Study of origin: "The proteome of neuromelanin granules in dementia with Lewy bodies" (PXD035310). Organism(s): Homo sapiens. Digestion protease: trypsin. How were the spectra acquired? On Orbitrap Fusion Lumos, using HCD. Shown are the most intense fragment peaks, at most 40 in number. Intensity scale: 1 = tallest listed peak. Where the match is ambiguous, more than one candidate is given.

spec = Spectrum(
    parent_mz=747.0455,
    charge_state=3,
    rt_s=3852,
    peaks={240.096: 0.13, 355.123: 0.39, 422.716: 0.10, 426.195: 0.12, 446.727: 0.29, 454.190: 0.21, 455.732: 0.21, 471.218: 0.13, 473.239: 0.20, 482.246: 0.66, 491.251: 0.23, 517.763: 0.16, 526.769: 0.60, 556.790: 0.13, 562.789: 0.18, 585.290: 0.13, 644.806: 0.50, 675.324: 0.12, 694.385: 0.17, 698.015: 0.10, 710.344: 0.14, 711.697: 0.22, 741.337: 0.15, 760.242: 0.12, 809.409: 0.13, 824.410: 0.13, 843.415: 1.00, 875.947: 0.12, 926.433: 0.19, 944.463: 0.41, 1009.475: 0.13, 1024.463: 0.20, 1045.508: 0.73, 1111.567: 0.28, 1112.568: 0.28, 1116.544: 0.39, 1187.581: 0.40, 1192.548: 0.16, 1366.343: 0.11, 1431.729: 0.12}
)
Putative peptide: not identified